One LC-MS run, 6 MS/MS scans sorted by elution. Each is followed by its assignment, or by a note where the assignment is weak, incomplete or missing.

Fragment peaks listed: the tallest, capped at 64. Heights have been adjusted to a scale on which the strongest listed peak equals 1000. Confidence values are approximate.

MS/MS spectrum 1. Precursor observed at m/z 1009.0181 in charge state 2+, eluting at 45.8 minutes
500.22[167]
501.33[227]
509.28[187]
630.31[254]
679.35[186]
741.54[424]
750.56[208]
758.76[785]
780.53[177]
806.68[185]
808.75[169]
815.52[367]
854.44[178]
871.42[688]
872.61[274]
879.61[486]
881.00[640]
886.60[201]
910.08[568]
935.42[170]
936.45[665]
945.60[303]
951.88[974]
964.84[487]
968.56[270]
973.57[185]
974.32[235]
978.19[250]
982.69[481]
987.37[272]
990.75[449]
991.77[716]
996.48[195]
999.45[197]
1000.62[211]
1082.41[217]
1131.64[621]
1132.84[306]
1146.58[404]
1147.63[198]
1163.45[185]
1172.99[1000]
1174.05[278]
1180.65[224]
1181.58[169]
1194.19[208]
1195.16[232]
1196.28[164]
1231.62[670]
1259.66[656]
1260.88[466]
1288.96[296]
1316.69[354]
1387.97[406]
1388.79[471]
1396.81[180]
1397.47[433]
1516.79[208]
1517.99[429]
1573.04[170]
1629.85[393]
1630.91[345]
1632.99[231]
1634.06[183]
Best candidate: (cam)-AQKDEEKMEIQEIQLK 0.60; AQK(cam)DEEKMEIQEIQLK 0.10; something else 0.30
The fragments leave the site open.
Annotated peaks (first sequence):
500.22[167] (b4)
501.33[227] (y4)
509.28[187] (b8^2+)
630.31[254] (y5)
679.35[186] (?)
741.54[424] (?)
750.56[208] (?)
758.76[785] (?)
780.53[177] (?)
806.68[185] (?)
808.75[169] (?)
815.52[367] (b13^2+)
854.44[178] (?)
871.42[688] (y7)
872.61[274] (y7 13C)
879.61[486] (b14^2+)
881.00[640] (y14^2+)
886.60[201] (b7)
910.08[568] (?)
935.42[170] (?)
936.45[665] (?)
945.60[303] (?)
951.88[974] (?)
964.84[487] (?)
968.56[270] (?)
973.57[185] (?)
974.32[235] (?)
978.19[250] (?)
982.69[481] (?)
987.37[272] (?)
990.75[449] (?)
991.77[716] (?)
996.48[195] (?)
999.45[197] (b8-18)
1000.62[211] (?)
1082.41[217] (?)
1131.64[621] (y9)
1132.84[306] (y9 13C)
1146.58[404] (b9)
1147.63[198] (b9 13C)
1163.45[185] (?)
1172.99[1000] (?)
1174.05[278] (?)
1180.65[224] (?)
1181.58[169] (?)
1194.19[208] (?)
1195.16[232] (?)
1196.28[164] (?)
1231.62[670] (?)
1259.66[656] (y10 or b10)
1260.88[466] (?)
1288.96[296] (?)
1316.69[354] (?)
1387.97[406] (?)
1388.79[471] (y11)
1396.81[180] (?)
1397.47[433] (?)
1516.79[208] (b12)
1517.99[429] (y12)
1573.04[170] (?)
1629.85[393] (b13)
1630.91[345] (b13 13C)
1632.99[231] (y13)
1634.06[183] (y13 13C)

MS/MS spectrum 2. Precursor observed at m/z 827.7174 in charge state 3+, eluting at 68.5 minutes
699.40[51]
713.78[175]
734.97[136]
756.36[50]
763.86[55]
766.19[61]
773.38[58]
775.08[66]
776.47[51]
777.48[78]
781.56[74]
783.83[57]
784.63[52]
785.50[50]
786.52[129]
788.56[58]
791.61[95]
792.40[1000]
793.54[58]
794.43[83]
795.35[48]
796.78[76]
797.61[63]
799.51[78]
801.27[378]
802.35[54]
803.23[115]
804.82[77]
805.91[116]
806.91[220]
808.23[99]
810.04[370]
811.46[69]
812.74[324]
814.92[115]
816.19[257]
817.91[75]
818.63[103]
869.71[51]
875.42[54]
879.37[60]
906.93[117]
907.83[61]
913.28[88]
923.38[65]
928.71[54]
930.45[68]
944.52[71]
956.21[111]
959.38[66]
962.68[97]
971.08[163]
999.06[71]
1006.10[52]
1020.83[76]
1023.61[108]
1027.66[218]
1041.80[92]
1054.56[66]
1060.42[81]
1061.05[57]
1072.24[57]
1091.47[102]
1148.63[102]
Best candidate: NANQIQSDNVYK(cam)DEYNSFFK 0.20; NANQIQSDNVYKD(cam)EYNSFFK 0.05; something else 0.75
The fragments leave the site open.
Annotated peaks (first sequence):
699.40[51] (?)
713.78[175] (?)
734.97[136] (?)
756.36[50] (b7)
763.86[55] (?)
766.19[61] (?)
773.38[58] (?)
775.08[66] (?)
776.47[51] (?)
777.48[78] (?)
781.56[74] (?)
783.83[57] (?)
784.63[52] (?)
785.50[50] (?)
786.52[129] (?)
788.56[58] (?)
791.61[95] (?)
792.40[1000] (?)
793.54[58] (?)
794.43[83] (?)
795.35[48] (?)
796.78[76] (?)
797.61[63] (?)
799.51[78] (?)
801.27[378] (?)
802.35[54] (?)
803.23[115] (?)
804.82[77] (?)
805.91[116] (y12^2+)
806.91[220] (?)
808.23[99] (?)
810.04[370] (?)
811.46[69] (?)
812.74[324] (?)
814.92[115] (?)
816.19[257] (?)
817.91[75] (?)
818.63[103] (?)
869.71[51] (?)
875.42[54] (?)
879.37[60] (?)
906.93[117] (y14^2+)
907.83[61] (?)
913.28[88] (?)
923.38[65] (?)
928.71[54] (?)
930.45[68] (?)
944.52[71] (?)
956.21[111] (?)
959.38[66] (?)
962.68[97] (?)
971.08[163] (y15^2+)
999.06[71] (?)
1006.10[52] (?)
1020.83[76] (?)
1023.61[108] (?)
1027.66[218] (y16^2+)
1041.80[92] (?)
1054.56[66] (?)
1060.42[81] (?)
1061.05[57] (?)
1072.24[57] (?)
1091.47[102] (y17^2+)
1148.63[102] (y18^2+)

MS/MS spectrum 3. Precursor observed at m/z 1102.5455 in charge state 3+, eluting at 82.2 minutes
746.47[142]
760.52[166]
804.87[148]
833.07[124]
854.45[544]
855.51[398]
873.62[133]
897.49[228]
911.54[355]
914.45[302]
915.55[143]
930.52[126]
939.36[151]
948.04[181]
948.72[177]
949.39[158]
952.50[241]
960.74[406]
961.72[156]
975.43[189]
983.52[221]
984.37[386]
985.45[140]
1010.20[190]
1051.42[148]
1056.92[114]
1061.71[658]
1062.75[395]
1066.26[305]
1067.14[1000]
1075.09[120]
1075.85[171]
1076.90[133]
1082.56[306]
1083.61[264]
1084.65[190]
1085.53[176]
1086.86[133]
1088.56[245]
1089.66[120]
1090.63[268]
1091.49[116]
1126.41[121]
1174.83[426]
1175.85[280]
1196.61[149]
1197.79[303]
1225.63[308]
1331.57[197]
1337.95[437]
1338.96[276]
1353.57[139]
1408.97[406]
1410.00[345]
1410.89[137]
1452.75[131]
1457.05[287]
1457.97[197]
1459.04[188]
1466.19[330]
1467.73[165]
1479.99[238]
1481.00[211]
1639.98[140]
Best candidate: (carb)-QREEQAEPDGTEVADKAAYLTSLNSADLLK 0.25; something else 0.75
Annotated peaks:
746.47[142] (?)
760.52[166] (y7)
804.87[148] (y15^2+)
833.07[124] (?)
854.45[544] (?)
855.51[398] (?)
873.62[133] (y8)
897.49[228] (b7-17 or y17^2+)
911.54[355] (?)
914.45[302] (?)
915.55[143] (?)
930.52[126] (?)
939.36[151] (?)
948.04[181] (?)
948.72[177] (?)
949.39[158] (?)
952.50[241] (?)
960.74[406] (y9)
961.72[156] (y9 13C)
975.43[189] (?)
983.52[221] (?)
984.37[386] (?)
985.45[140] (?)
1010.20[190] (?)
1051.42[148] (?)
1056.92[114] (?)
1061.71[658] (y10)
1062.75[395] (y10 13C)
1066.26[305] (?)
1067.14[1000] (?)
1075.09[120] (?)
1075.85[171] (?)
1076.90[133] (?)
1082.56[306] (?)
1083.61[264] (?)
1084.65[190] (?)
1085.53[176] (?)
1086.86[133] (?)
1088.56[245] (?)
1089.66[120] (?)
1090.63[268] (y21^2+)
1091.49[116] (?)
1126.41[121] (?)
1174.83[426] (y11)
1175.85[280] (y11 13C)
1196.61[149] (?)
1197.79[303] (?)
1225.63[308] (?)
1331.57[197] (?)
1337.95[437] (y12)
1338.96[276] (y12 13C)
1353.57[139] (?)
1408.97[406] (y13)
1410.00[345] (?)
1410.89[137] (?)
1452.75[131] (?)
1457.05[287] (?)
1457.97[197] (?)
1459.04[188] (?)
1466.19[330] (?)
1467.73[165] (?)
1479.99[238] (y14)
1481.00[211] (y14 13C)
1639.98[140] (?)

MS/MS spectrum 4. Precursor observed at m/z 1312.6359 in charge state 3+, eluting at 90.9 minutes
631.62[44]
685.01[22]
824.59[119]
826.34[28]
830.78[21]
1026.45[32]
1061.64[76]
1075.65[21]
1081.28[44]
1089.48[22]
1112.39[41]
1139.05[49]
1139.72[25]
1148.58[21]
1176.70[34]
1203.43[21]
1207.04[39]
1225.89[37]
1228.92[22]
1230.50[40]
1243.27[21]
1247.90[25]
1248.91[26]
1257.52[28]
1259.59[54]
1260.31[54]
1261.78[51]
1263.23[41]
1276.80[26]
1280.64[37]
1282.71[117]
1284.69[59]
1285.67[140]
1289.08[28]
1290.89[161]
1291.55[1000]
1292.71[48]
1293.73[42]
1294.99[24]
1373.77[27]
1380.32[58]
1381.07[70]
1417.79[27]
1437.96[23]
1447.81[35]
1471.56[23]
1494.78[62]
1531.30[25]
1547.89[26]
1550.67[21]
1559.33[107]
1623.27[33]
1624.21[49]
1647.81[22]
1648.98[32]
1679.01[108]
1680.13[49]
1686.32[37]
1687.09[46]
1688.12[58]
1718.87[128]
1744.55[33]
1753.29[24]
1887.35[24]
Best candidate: M(ox)VALMQEKNDLQLQVQSEADSLADAEERC(cam)DQLIK via the M+1 peak 0.85; something else 0.15
Modifications: oxidation on M1 and carbamidomethylation on C29 | Calculated monoisotopic mass: 3933.8758 Da | Cleavages seen: 8 of 33 | Protein: Myosin-1 (Myh1, Q5SX40) | Species: Mus musculus
Annotated peaks:
631.62[44] (?)
685.01[22] (?)
824.59[119] (y14^2+)
826.34[28] (?)
830.78[21] (?)
1026.45[32] (?)
1061.64[76] (?)
1075.65[21] (?)
1081.28[44] (?)
1089.48[22] (?)
1112.39[41] (?)
1139.05[49] (y20^2+)
1139.72[25] (?)
1148.58[21] (?)
1176.70[34] (b10)
1203.43[21] (y21^2+)
1207.04[39] (?)
1225.89[37] (?)
1228.92[22] (?)
1230.50[40] (?)
1243.27[21] (?)
1247.90[25] (?)
1248.91[26] (?)
1257.52[28] (?)
1259.59[54] (?)
1260.31[54] (?)
1261.78[51] (y10)
1263.23[41] (?)
1276.80[26] (?)
1280.64[37] (?)
1282.71[117] (?)
1284.69[59] (?)
1285.67[140] (?)
1289.08[28] (?)
1290.89[161] (?)
1291.55[1000] (?)
1292.71[48] (?)
1293.73[42] (?)
1294.99[24] (?)
1373.77[27] (?)
1380.32[58] (y24^2+)
1381.07[70] (?)
1417.79[27] (b12)
1437.96[23] (?)
1447.81[35] (y12)
1471.56[23] (?)
1494.78[62] (y26^2+)
1531.30[25] (?)
1547.89[26] (?)
1550.67[21] (?)
1559.33[107] (?)
1623.27[33] (?)
1624.21[49] (?)
1647.81[22] (y14)
1648.98[32] (?)
1679.01[108] (?)
1680.13[49] (?)
1686.32[37] (?)
1687.09[46] (?)
1688.12[58] (?)
1718.87[128] (?)
1744.55[33] (?)
1753.29[24] (?)
1887.35[24] (?)

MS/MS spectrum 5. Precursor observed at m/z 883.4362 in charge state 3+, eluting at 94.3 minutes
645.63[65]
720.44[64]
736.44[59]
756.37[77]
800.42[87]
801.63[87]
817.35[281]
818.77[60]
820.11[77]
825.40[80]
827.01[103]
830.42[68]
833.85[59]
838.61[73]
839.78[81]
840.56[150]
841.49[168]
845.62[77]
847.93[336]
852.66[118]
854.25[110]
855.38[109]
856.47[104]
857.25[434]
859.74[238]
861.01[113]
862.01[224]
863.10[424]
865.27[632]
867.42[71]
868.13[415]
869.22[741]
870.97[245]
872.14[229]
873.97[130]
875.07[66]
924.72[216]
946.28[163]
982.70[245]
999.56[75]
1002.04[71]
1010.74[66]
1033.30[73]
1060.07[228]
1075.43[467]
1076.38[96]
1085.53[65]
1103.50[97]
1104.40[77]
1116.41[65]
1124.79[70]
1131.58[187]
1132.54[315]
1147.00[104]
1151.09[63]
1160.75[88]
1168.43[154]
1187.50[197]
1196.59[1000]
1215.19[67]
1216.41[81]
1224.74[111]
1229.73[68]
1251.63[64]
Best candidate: AK(cm)ELWDTLYQLETDKFEFGEK 0.35; something else 0.65
Annotated peaks:
645.63[65] (?)
720.44[64] (?)
736.44[59] (?)
756.37[77] (y6)
800.42[87] (?)
801.63[87] (?)
817.35[281] (y13^2+)
818.77[60] (?)
820.11[77] (?)
825.40[80] (b13^2+)
827.01[103] (?)
830.42[68] (?)
833.85[59] (?)
838.61[73] (?)
839.78[81] (?)
840.56[150] (?)
841.49[168] (?)
845.62[77] (?)
847.93[336] (?)
852.66[118] (?)
854.25[110] (?)
855.38[109] (?)
856.47[104] (?)
857.25[434] (?)
859.74[238] (?)
861.01[113] (?)
862.01[224] (?)
863.10[424] (?)
865.27[632] (?)
867.42[71] (y7-17)
868.13[415] (?)
869.22[741] (?)
870.97[245] (?)
872.14[229] (?)
873.97[130] (y14^2+ or b14-18^2+)
875.07[66] (?)
924.72[216] (y15^2+)
946.28[163] (?)
982.70[245] (?)
999.56[75] (y8)
1002.04[71] (?)
1010.74[66] (?)
1033.30[73] (?)
1060.07[228] (?)
1075.43[467] (y17^2+)
1076.38[96] (?)
1085.53[65] (?)
1103.50[97] (?)
1104.40[77] (?)
1116.41[65] (?)
1124.79[70] (?)
1131.58[187] (y18^2+)
1132.54[315] (?)
1147.00[104] (?)
1151.09[63] (?)
1160.75[88] (?)
1168.43[154] (?)
1187.50[197] (?)
1196.59[1000] (?)
1215.19[67] (?)
1216.41[81] (?)
1224.74[111] (?)
1229.73[68] (y10)
1251.63[64] (b20^2+)

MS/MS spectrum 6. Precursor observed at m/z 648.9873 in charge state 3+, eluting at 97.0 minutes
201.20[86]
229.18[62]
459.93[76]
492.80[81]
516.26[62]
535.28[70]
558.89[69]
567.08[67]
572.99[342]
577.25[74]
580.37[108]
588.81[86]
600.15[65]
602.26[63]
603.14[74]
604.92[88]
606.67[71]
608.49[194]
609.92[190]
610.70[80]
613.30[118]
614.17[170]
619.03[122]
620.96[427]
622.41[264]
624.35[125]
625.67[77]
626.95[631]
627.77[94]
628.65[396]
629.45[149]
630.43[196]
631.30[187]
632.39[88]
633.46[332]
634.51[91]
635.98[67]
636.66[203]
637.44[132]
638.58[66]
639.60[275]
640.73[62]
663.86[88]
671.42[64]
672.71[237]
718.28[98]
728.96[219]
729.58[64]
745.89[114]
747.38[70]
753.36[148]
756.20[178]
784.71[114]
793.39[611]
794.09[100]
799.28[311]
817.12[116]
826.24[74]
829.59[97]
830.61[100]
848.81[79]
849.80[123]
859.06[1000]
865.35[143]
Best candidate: DLMELQALID(cam)SHFEAR 0.45; DLMELQALIDSH(cam)FEAR 0.35; DLMELQALIDSHFE(cam)AR 0.10
The fragments leave the site open.
Protein: Troponin T, fast skeletal muscle (Tnnt3, Q9QZ47) | Species: Mus musculus
Annotated peaks (first sequence):
201.20[86] (a2)
229.18[62] (?)
459.93[76] (y7^2+)
492.80[81] (?)
516.26[62] (y8^2+)
535.28[70] (?)
558.89[69] (?)
567.08[67] (?)
572.99[342] (y9^2+)
577.25[74] (?)
580.37[108] (?)
588.81[86] (?)
600.15[65] (?)
602.26[63] (b5)
603.14[74] (?)
604.92[88] (?)
606.67[71] (?)
608.49[194] (y10^2+)
609.92[190] (?)
610.70[80] (?)
613.30[118] (?)
614.17[170] (?)
619.03[122] (?)
620.96[427] (?)
622.41[264] (?)
624.35[125] (?)
625.67[77] (?)
626.95[631] (?)
627.77[94] (?)
628.65[396] (?)
629.45[149] (?)
630.43[196] (?)
631.30[187] (?)
632.39[88] (?)
633.46[332] (?)
634.51[91] (?)
635.98[67] (?)
636.66[203] (?)
637.44[132] (?)
638.58[66] (?)
639.60[275] (?)
640.73[62] (?)
663.86[88] (?)
671.42[64] (?)
672.71[237] (y11^2+)
718.28[98] (?)
728.96[219] (y12^2+)
729.58[64] (?)
745.89[114] (?)
747.38[70] (?)
753.36[148] (?)
756.20[178] (?)
784.71[114] (?)
793.39[611] (y13^2+)
794.09[100] (?)
799.28[311] (?)
817.12[116] (?)
826.24[74] (?)
829.59[97] (?)
830.61[100] (?)
848.81[79] (?)
849.80[123] (?)
859.06[1000] (y14^2+)
865.35[143] (?)

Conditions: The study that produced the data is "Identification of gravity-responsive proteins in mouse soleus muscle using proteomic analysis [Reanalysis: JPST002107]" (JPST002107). The specimen is from Mus musculus. Protease for the digest: trypsin. For these measurements the instrument was LTQ Orbitrap Elite and fragmentation was done by CID. The fragment scans are low resolution (about ±0.5 m/z).